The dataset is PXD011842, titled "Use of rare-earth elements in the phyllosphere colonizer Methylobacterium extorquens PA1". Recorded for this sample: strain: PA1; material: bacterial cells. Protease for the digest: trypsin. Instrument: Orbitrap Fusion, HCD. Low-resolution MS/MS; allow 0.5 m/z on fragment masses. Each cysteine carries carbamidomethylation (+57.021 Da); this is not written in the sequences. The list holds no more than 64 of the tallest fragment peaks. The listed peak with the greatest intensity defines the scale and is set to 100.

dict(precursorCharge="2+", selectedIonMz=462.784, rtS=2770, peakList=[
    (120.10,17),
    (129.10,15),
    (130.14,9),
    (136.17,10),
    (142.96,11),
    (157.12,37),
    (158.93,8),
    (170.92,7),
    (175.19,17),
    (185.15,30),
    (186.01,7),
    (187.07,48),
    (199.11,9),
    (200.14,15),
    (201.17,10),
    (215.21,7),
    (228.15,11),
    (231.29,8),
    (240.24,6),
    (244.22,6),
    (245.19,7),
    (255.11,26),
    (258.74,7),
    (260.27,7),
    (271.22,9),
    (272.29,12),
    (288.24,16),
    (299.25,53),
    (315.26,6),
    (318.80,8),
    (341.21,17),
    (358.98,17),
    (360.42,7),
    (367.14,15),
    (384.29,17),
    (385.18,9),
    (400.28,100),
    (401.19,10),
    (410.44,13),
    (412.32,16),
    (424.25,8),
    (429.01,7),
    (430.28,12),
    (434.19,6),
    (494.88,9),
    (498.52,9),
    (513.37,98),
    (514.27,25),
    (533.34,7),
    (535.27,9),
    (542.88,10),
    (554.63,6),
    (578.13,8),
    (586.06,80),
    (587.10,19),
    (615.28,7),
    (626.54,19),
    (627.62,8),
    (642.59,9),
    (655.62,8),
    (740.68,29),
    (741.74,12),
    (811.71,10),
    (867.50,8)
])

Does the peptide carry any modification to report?
No modifications to list.

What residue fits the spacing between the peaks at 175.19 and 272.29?
The difference is 97.10, which corresponds to proline (P), residue mass 97.05.

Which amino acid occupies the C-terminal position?
Arginine (R)

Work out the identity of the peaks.
- 175.19: y1
- 272.29: y2
- 400.28: y4
- 513.37: y5
- 626.54: y6
- 185.15: b2
- 299.25: b3
- 412.32: b4
- 157.12: a2
- 271.22: a3
- 384.29: a4
- 401.19: y4 M+1
- 514.27: y5 M+1
- 627.62: y6 M+1

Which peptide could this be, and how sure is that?
1. LANLIGAPR (0.99)

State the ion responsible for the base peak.
Peak m/z 400.28 -> y4: the last 4 residues (GAPR), charge 1+.

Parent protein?
3-hydroxybutyryl-CoA dehydratase (croA, A0A2N9AJA3), residues 159 to 167; it is shared, with other genes numbering 2.

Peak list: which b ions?
b2, b3 and b4.